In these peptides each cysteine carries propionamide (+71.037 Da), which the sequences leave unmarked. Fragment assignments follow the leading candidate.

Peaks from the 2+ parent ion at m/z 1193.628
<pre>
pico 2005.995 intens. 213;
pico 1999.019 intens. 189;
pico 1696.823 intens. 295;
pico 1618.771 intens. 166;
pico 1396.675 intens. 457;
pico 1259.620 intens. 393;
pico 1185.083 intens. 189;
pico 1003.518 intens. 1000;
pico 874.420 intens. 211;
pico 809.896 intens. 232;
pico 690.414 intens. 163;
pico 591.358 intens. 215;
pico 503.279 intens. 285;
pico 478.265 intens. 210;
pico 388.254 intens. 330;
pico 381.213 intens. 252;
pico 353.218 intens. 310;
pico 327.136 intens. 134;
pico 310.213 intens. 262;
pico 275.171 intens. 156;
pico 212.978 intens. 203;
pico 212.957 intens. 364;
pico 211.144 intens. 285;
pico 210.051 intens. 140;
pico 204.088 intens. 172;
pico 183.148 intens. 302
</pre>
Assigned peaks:
* 275.171 = y2
* 388.254 = y3
* 503.279 = y4
* 874.420 = y8
* 1259.620 = y12
* 1396.675 = y13
* 1696.823 = y16
* 2005.995 = y19
* 1003.518 = y19++
* 381.213 = b4
* 478.265 = b5
* 591.358 = b6
* 690.414 = b7
* 353.218 = a4
* 183.148 = PL-CO internal
* 211.144 = PL internal
* 310.213 = LVP internal
Plausible peptides:
1. (pyro)-QGLVPLVNSVHGSQLGNAEDLQK, good
Modified residues: cyclisation to pyroglutamate on the N-terminus
Monoisotopic mass: 2385.2288 Da
Explained intensity: 75%
Cleavages seen: 10 of 22
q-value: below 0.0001
Protein match: Apolipoprotein A-IV (APOA4, Q32PJ2)

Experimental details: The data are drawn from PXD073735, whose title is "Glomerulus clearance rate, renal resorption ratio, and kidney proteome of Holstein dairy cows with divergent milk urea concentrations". The sample material stems from Bos taurus. Experimental condition: strain: German Holstein; material: kidney cortex and medulla; medium: total mixed ration, 15% crude protein. The protease here was trypsin. Source instrument: Q Exactive HF.